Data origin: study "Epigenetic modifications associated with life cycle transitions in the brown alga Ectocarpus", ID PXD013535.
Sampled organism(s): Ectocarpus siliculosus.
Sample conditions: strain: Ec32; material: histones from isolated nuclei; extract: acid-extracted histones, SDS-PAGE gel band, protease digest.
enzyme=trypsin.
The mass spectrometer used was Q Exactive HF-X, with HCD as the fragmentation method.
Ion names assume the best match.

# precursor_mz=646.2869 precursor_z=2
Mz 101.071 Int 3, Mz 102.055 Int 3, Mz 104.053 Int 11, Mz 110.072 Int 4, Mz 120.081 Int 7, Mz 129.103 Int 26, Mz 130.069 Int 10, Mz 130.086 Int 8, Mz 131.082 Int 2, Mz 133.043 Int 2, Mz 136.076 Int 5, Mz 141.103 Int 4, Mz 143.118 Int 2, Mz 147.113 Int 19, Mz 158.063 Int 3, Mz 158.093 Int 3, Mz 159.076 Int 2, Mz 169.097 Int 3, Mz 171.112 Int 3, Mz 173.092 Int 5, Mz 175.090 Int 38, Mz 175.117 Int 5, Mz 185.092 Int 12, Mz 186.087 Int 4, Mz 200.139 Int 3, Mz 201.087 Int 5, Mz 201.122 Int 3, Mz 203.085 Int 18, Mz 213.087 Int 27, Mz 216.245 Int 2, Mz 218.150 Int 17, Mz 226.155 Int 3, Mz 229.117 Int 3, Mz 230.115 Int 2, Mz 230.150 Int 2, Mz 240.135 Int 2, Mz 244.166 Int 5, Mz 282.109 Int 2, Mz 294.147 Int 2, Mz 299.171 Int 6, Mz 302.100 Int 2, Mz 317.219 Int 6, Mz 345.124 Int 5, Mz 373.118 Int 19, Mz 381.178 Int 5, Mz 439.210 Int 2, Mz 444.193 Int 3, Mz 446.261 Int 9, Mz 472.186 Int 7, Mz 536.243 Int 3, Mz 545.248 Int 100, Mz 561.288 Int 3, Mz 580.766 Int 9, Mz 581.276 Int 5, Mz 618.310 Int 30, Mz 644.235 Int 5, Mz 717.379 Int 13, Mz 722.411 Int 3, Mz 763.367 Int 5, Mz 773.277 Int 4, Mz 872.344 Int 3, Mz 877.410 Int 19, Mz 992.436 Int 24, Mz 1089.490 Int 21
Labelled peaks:
147.11	y1+ +K
218.15	y2+ +A
317.22	y3+ +V
446.26	y4+ +E
561.29	y5+ +D
618.31	y6+ +G
717.38	y7+ +V
877.41	y8+ +C(cam)
439.21	y8++
992.44	y9+ +D
1089.49	y10+ +P
545.25	y10++
580.77	y11++ +A
203.09	b2+ +MA
129.10	y1-H2O+
130.09	y1-NH3+
200.14	y2-H2O+
201.12	y2-NH3+
536.24	y10-H2O++
175.09	a2+
141.10	int. AP-CO
143.12	int. VA-CO
169.10	int. AP
171.11	int. VA
185.09	int. PD-CO
213.09	int. PD
229.12	int. EV
302.10	int. GDE
373.12	int. PDC(cam)
472.19	int. PDC(cam)V
644.24	int. PDC(cam)VGD
102.06	Imm-E
104.05	Imm-M
133.04	Imm-C(cam)
Ranked matches:
1. MAPDC(cam)VGDEVAK, probability 0.99
PTMs: carbamidomethylation on C5
Calculated mass: 1290.5584 Da
Mass error: +0.6 ppm
Cleavages seen: 11 of 11
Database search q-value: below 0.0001
Precursor neutral mass: 1290.559 Da
Stretches of unproven order: none